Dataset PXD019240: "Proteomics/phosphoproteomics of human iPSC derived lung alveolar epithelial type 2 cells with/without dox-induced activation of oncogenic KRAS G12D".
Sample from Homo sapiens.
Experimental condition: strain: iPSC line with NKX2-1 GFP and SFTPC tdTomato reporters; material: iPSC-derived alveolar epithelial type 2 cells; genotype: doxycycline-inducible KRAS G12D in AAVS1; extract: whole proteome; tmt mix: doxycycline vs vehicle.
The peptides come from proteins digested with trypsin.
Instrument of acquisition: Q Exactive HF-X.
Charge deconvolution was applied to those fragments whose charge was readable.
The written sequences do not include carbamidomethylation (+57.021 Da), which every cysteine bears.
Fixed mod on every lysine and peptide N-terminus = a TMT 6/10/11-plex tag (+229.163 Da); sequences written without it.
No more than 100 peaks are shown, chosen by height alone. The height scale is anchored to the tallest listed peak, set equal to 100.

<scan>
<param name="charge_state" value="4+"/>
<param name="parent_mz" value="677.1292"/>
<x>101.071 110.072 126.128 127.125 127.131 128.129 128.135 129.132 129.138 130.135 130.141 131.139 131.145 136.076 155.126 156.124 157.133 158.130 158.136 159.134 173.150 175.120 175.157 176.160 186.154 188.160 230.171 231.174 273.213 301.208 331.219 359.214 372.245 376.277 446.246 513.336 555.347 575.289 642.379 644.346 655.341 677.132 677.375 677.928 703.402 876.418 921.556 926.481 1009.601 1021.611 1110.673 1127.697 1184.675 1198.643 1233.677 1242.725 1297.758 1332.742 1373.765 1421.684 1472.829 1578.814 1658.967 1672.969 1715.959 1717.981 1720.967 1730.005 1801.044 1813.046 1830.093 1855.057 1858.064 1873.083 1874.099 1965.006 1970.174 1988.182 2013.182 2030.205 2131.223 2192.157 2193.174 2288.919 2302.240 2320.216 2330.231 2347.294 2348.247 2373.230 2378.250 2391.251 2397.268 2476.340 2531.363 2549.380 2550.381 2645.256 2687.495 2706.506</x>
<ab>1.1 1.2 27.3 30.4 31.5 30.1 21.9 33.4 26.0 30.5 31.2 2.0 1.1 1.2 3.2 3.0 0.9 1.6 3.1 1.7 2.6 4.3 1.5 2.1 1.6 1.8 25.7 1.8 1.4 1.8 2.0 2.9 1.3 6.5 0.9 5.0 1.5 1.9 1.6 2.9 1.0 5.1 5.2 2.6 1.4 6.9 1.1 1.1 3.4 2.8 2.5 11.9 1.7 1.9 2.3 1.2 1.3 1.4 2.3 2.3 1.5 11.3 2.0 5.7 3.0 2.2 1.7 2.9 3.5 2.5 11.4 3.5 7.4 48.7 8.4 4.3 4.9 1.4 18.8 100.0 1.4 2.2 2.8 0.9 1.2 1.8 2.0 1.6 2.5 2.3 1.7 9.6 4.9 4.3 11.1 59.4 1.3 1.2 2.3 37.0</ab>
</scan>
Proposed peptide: ESESVDKVMDQKEHK (very high, 99%)
PTMs: only the fixed ones
Mass error: -0.0 ppm
Intensity explained: 47%
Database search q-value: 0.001
Precursor neutral mass: 2704.488 Da
Stretches of unproven order: S4-D6, Q11-K12
Peak identities: {"101.071": "immonium Q", "110.072": "immonium H", "126.128": "reporter", "127.125": "reporter", "127.131": "reporter", "128.129": "reporter", "128.135": "reporter", "129.132": "reporter", "129.138": "reporter", "130.135": "reporter", "130.141": "reporter", "131.139": "reporter", "131.145": "reporter", "230.171": "cleaved tag", "231.174": "cleaved tag 13C", "331.219": "a1", "359.214": "b1", "376.277": "y1", "446.246": "b2", "513.336": "y2", "555.347": "y5-18^2", "575.289": "b3", "642.379": "y3", "677.132": "prec^4", "876.418": "b6", "1110.673": "y5-17", "1127.697": "y5", "1233.677": "b7", "1242.725": "y6", "1332.742": "b8", "1373.765": "y7", "1472.829": "y8", "1578.814": "b10", "1830.093": "y9", "2131.223": "y12", "2302.240": "a14", "2330.231": "b14", "2347.294": "y14"}